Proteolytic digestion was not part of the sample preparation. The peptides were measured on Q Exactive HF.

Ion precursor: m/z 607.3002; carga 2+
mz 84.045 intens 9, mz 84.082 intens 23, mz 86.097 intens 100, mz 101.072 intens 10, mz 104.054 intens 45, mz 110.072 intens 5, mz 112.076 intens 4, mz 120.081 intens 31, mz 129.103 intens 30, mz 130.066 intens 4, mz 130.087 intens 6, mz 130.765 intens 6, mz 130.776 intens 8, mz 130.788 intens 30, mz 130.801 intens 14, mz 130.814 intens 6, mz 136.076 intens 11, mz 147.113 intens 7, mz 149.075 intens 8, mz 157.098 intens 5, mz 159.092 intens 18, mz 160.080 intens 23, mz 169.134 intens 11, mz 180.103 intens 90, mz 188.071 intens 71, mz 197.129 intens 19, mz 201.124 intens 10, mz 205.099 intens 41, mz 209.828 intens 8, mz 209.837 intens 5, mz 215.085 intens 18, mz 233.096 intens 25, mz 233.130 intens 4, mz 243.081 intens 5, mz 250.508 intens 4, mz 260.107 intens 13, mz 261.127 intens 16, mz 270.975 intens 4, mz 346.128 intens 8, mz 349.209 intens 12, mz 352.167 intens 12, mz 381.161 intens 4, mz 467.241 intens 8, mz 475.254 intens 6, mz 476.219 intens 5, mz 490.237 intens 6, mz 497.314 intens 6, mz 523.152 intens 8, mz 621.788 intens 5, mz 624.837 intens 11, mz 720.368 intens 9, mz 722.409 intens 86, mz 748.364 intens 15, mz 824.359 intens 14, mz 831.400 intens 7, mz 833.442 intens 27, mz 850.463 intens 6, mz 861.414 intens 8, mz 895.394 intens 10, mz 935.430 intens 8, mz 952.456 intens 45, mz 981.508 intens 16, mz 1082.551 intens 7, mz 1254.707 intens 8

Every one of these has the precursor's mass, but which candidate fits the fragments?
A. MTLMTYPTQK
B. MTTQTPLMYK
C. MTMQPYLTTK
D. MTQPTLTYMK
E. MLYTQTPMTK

Which one? C, MTMQPYLTTK.

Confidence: secure, 99%
Peak identities:
86.097  imm(L/I)
722.409  y6
104.054  imm(M)
205.099  a2
129.103  y1-H2O
833.442  y7-NH3
233.096  b2
84.082  imm(K-NH3)
215.085  b2-H2O
981.508  y8
349.209  y3
136.076  imm(Y)
101.072  imm(Q)
84.045  imm(Q-NH3)
346.128  b3-H2O
1082.551  y9
147.113  y1
850.463  y7
475.254  int(PYLT)
130.087  y1-NH3